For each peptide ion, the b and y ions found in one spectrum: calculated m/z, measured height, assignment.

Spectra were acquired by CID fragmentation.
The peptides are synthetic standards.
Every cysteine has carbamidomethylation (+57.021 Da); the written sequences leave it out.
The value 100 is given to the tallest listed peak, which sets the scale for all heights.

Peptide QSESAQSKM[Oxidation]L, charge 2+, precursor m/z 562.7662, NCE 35
216.098 7 b2+
279.137 43 y2+
345.140 7 b3+
390.700 4 y7++
407.232 29 y3+
423.701 4 b8++
432.173 4 b4+
455.221 11 y8++
494.264 100 y4+
497.219 43 b9++
498.737 18 y9++
503.210 11 b5+
622.323 54 y5+
631.268 18 b6+
693.360 36 y6+
718.300 7 b7+
780.392 43 y7+
846.395 43 b8+
909.435 18 y8+
996.467 7 y9+

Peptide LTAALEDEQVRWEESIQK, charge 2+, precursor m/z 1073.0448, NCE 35
357.213 11 b4+
388.255 4 y3+
470.297 10 b5+
475.287 42 y4+
587.814 2 y9++
599.340 10 b6+
604.330 32 y5+
613.822 5 b11++
651.844 2 y10++
706.862 8 b12++
714.367 21 b7+
716.365 17 y11++
733.373 24 y6+
771.383 14 b13++
773.878 26 y12++
835.905 2 b14++
838.400 10 y13++
843.409 13 b8+
879.421 12 b15++
894.942 25 y14++
919.452 36 y7+
930.460 31 y15++
935.963 2 b16++
965.979 51 y16++
971.468 13 b9+
999.992 5 b17++
1016.503 19 y17++
1075.553 1 y8+
1174.621 30 y9+
1226.638 60 b11+
1302.680 27 y10+
1412.717 26 b12+
1431.723 87 y11+
1541.759 71 b13+
1546.750 39 y12+
1670.802 72 b14+
1675.792 35 y13+
1757.834 21 b15+
1788.876 11 y14+
1859.913 1 y15+
1870.918 100 b16+
1930.950 2 y16+
1998.977 13 b17+

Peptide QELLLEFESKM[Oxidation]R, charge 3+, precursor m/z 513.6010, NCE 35
258.108 4 b2+
269.144 8 y4++
407.200 75 y6++
471.721 71 y7++
528.263 100 y8++
537.281 8 y4+
584.805 58 y9++
641.347 33 y10++
666.324 4 y5+
705.869 4 y11++

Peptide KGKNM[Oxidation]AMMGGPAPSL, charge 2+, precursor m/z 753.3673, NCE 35
314.219 2 b3+
316.187 45 y3+
387.224 3 y4+
389.191 1 b7++
484.277 12 y5+
511.733 6 b10++
541.298 16 y6+
560.259 3 b11++
575.297 3 b5+
595.778 24 b12++
598.320 13 y7+
644.304 20 b13++
646.334 9 b6+
660.809 8 y13++
687.820 100 b14++
689.320 22 y14++
729.360 22 y8+
777.375 9 b7+
860.400 9 y9+
908.415 15 b8+
931.438 4 y10+
965.437 8 b9+
1022.458 11 b10+
1078.473 2 y11+
1119.511 9 b11+
1190.548 82 b12+
1192.516 4 y12+
1377.632 9 y14+